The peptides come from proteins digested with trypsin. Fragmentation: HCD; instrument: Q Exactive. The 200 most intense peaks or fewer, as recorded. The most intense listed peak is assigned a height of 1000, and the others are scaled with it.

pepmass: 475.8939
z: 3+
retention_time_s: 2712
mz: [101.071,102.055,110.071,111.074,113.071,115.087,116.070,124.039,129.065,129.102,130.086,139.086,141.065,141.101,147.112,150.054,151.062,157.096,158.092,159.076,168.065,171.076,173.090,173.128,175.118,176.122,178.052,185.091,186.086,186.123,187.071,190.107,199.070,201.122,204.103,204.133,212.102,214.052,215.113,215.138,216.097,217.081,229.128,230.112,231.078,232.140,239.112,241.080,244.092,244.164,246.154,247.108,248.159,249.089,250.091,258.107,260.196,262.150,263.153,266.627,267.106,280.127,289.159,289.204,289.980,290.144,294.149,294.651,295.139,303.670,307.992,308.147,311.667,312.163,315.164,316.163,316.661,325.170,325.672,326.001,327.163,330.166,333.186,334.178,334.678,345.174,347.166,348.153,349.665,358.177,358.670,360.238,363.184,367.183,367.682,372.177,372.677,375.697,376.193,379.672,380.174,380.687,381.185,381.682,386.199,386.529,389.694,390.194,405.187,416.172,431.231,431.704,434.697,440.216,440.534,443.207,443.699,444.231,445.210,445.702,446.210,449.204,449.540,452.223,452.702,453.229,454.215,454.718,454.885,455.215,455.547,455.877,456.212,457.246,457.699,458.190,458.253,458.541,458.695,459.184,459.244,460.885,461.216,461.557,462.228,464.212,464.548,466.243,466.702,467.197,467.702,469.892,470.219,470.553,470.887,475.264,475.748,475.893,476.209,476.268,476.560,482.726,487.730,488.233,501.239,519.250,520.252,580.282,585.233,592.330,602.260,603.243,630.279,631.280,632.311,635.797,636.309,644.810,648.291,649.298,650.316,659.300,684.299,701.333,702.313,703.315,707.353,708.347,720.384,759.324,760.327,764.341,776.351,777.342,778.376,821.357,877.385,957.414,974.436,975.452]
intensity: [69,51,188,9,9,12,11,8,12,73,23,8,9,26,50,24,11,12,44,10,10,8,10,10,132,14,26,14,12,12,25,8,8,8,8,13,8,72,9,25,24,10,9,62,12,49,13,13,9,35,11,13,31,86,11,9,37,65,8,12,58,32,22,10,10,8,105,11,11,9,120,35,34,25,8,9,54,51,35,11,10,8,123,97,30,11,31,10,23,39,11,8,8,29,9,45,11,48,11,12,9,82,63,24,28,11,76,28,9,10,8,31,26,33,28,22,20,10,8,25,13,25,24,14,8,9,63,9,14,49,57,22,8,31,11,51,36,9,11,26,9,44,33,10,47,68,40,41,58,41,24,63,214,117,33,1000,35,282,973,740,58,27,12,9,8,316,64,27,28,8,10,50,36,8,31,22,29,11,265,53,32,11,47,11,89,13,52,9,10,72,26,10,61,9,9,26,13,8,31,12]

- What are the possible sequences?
  HEK(cam)PTQEGETGR
Estimated probability: 0.90

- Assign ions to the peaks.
  101.071: immonium Q
102.055: immonium E
110.071: immonium H
111.074: immonium H isotope
141.065: internal TG-H2O
158.092: y1-NH3+
159.076: internal TG
175.118: y1+
176.122: y1+ isotope
187.071: internal EG
212.102: internal TQ-H2O
215.113: y2-NH3+
230.112: internal TQ
232.140: y2+
239.112: a2+
258.107: internal QE
266.627: b4-NH3++
267.106: b2+
315.164: internal EK(cam)
316.163: y3-NH3+
316.661: b5-H2O++
327.163: internal PTQ
333.186: y3+
379.672: y7-H2O++
380.174: y7-H2O++ isotope
380.687: b6-H2O++
381.185: b6-H2O++ isotope
381.682: b6-H2O++ 2nd isotope
389.694: b6++
390.194: b6++ isotope
416.172: internal TQEG
445.702: b7-NH3++
452.223: b3+
453.229: b3+ isotope
454.215: b7++
454.718: b7++ isotope
462.228: y4+
469.892: p-H2O+++
470.219: p-NH3+++
470.553: p-NH3+++ isotope
470.887: p-NH3+++ 2nd isotope
475.893: p+++
482.726: b8++
487.730: y9++
488.233: y9++ isotope
501.239: y5-H2O+
519.250: y5+
520.252: y5+ isotope
580.282: y10++
630.279: y6-H2O+
631.280: y6-H2O+ isotope
632.311: b5-H2O+
635.797: y11-H2O++
644.810: y11++
648.291: y6+
649.298: y6+ isotope
650.316: b5+
759.324: y7-NH3+
760.327: y7-NH3+ isotope
776.351: y7+
778.376: b6+
957.414: y9-NH3+

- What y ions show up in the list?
  y1, y2, y3, y4, y5, y6, y7, y9, y10 and y11.

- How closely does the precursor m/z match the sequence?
  Compared with the calculated m/z (475.8954), the error amounts to -3.2 ppm.

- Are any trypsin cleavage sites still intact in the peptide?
  The peptide contains none.